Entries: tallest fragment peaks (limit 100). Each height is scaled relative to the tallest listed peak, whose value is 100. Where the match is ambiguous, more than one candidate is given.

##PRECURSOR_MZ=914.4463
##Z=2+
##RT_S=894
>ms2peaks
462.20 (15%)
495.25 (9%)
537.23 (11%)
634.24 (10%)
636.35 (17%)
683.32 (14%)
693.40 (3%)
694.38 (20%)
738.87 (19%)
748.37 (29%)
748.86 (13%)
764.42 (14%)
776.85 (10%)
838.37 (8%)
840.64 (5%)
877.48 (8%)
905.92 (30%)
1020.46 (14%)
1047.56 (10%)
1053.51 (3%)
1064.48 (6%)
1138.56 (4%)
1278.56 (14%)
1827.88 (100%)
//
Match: FWQDLM(+15.99)NIAGTTLSSK
Conf.: strong
Chemical formula: C81H126N20O26S | Monoisotopic mass: 1826.8873 Da | Backbone bonds with an ion: 5 of 15 | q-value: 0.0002 | Observed mass: 1826.878 Da
Peak labels:
m/z 636.35: y6+
m/z 764.42: y8+
m/z 877.48: y9+
m/z 1138.56: y11+
m/z 462.20: b3+
m/z 1064.48: b8+
m/z 738.87: y14-H2O++
m/z 905.92: precursor-NH3++
m/z 1827.88: precursor+

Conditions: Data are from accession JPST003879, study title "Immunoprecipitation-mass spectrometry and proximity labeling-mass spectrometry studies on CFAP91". In terms of species, the sample is from Mus musculus. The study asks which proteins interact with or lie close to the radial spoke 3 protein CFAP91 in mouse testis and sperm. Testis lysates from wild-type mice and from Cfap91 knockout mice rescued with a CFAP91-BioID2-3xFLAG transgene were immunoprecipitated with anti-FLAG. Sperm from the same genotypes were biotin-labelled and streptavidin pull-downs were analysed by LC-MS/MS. Sample conditions: method: nanoLC-MS/MS, timsTOF Pro. Cleaved with trypsin.